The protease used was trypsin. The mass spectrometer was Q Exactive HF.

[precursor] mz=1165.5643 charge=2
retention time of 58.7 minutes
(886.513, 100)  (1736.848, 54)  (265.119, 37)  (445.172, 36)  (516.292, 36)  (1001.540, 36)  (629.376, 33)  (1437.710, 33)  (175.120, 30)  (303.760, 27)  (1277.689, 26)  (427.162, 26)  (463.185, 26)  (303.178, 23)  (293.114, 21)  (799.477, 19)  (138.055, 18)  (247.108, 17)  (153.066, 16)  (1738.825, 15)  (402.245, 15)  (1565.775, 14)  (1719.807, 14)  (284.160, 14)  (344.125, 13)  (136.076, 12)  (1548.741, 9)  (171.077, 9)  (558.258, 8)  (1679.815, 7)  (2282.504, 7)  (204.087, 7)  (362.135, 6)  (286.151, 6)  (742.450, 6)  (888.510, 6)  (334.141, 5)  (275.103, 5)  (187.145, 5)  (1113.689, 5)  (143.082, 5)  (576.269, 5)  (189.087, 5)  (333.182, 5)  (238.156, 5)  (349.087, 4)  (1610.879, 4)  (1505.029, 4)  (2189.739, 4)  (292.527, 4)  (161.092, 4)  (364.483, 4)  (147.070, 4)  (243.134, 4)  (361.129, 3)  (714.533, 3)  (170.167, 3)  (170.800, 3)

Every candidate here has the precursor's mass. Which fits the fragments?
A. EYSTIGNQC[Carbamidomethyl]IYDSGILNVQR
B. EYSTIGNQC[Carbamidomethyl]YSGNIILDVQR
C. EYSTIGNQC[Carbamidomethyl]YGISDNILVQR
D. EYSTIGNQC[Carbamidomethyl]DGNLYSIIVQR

The answer is A.

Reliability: 0.99
Fragment annotation:
  886.513 y8
  1736.848 y15
  265.119 a2
  516.292 y4
  1001.540 y9
  629.376 y5
  1437.710 y12
  175.120 y1
  1277.689 y11
  463.185 b4-H2O
  303.178 y2
  293.114 b2
  799.477 y7
  402.245 y3
  1565.775 y13
  1719.807 y15-NH3
  136.076 immonium Y
  1548.741 y13-NH3
  171.077 internal ST-H2O
  1679.815 y14
  362.135 b3-H2O
  286.151 y2-NH3
  742.450 y6
  275.103 b2-H2O
  576.269 b5-H2O
  189.087 internal ST
  161.092 internal ST-CO